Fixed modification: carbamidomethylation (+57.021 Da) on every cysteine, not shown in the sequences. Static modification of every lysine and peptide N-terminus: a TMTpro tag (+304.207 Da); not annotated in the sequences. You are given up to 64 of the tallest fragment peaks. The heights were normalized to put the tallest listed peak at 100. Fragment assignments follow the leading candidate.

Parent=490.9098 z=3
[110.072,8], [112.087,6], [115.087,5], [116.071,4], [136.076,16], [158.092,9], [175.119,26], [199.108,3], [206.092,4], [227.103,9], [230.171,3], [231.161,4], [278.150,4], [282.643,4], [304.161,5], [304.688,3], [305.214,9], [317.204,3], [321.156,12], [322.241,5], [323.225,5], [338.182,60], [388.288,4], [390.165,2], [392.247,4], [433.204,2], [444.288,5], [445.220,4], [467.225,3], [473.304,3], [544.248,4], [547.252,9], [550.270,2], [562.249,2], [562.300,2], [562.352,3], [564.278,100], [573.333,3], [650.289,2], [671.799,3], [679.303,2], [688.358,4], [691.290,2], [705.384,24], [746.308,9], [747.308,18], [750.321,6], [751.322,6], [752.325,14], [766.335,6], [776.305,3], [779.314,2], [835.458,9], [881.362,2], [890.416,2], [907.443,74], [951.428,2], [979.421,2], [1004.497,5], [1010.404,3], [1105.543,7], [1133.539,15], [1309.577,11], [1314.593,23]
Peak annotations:
112.087 immonium R-NH3
136.076 immonium Y
158.092 y1-NH3+
175.119 y1+
199.108 PE-CO internal
227.103 PE internal
231.161 b1++
282.643 y4++
305.214 tag ion
321.156 y2-NH3+
338.182 y2+
390.165 PEY internal
445.220 b5-H2O++
467.225 y3+
547.252 y4-NH3+
564.278 y4+
573.333 b2-NH3+
679.303 y5+
688.358 b3-NH3+
705.384 b3+
766.335 y6+
881.362 y7+
890.416 b5-NH3+
907.443 b5+
1004.497 b6+
1010.404 y8+
1105.543 a7+
1133.539 b7+
Best candidate: REDSDPEYR
Certainty: 99%
Other contenders: none
PTMs: only the fixed ones | Chemical formula: C55[13C]7H96N16[15N]2O23 | Calculated mass: 1469.7071 Da | Matched intensity: 69% | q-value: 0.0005 | Source protein: WD repeat-containing protein 7 (WDR7, A0A9F2NGL1) | Position in protein: 802-810 | Observed mass: 1469.708 Da

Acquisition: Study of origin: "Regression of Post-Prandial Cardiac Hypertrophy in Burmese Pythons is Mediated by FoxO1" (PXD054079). The sample derives from Python bivittatus. Experimental condition: material: heart ventricle tissue; mixed: pooled feeding timepoints (TMT multiplex). Digestion was done with trypsin. Acquired on Q Exactive HF-X. Multiply charged fragments may be listed at their singly charged m/z, since the data were charge-deconvoluted.